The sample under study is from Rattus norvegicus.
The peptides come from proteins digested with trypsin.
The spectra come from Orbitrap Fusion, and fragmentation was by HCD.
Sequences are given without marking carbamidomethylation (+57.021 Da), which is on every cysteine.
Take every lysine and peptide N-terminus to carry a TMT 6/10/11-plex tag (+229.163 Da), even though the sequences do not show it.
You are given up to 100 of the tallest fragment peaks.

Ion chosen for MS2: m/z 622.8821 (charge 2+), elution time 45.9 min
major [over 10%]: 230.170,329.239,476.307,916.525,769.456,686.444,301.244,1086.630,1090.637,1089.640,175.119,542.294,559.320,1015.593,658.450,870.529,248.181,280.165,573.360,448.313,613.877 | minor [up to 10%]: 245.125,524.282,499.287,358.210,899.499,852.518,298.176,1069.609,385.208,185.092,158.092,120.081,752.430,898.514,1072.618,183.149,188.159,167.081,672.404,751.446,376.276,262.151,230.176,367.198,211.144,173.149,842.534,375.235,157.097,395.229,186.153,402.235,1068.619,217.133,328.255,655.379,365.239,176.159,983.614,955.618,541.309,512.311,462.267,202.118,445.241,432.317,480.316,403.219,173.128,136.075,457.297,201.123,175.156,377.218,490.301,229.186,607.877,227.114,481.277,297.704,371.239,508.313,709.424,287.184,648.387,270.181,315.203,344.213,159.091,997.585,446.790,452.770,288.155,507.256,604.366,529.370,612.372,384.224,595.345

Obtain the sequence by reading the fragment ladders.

The precursor's neutral mass is 1243.750 Da, given m/z 622.8821 and charge 2+.

In the y series, reading runs from the C-terminus and begins at water plus a proton (19.018):
y1 175.119: +156.101 = R
y2 262.151: +87.032 = S
y3 375.235: +113.084 = L/I
y4 462.267: +87.032 = S
y5 559.320: +97.053 = P
y6 672.404: +113.084 = L/I
y7 769.456: +97.052 = P
y8 916.525: +147.069 = F
From the final y ion to the whole peptide (MH+): 328.23 = V with the terminal +229.16

b series, N-terminal end first, starting from the mass of a proton (1.007):
b1 329.239: +328.232 = V with the terminal +229.16
b2 476.307: +147.068 = F
b3 573.360: +97.053 = P
b4 686.444: +113.084 = L/I
b6 870.529: +184.085 = a gap consistent with P + S
b7 983.614: +113.085 = L/I
Difference between MH+ less water and the last b ion: 243.13 = a gap consistent with R + S

Matched peptide: VFPLPSLSR. Calculated mass: 1243.749 Da. The steps do not tell L from I, so the letters chosen there are not shown by the ladders.

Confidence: 99%
Fragment annotation:
120.08,imm(F)
157.10,PS-CO internal
158.09,y1-NH3
167.08,PS-H2O internal
173.13,SL-CO internal
175.12,y1
183.15,PL-CO internal
185.09,PS internal
201.12,SL internal
211.14,PL internal
230.17,intact tag
245.13,y2-NH3
262.15,y2
280.17,y5++
288.16,SLS internal
298.18,LPS internal
301.24,a1
329.24,b1
358.21,y3-NH3
375.24,y3
385.21,PSLS internal
395.23,PLPS internal
445.24,y4-NH3
448.31,a2
462.27,y4
476.31,b2
508.31,PLPSL internal
541.31,y5-H2O
542.29,y5-NH3
559.32,y5
573.36,b3
595.35,PLPSLS internal
613.88,prec-H2O++
655.38,y6-NH3
658.45,a4
672.40,y6
686.44,b4
751.45,y7-H2O
752.43,y7-NH3
769.46,y7
842.53,a6
852.52,b6-H2O
870.53,b6
898.51,y8-H2O
899.50,y8-NH3
916.53,y8
955.62,a7
983.61,b7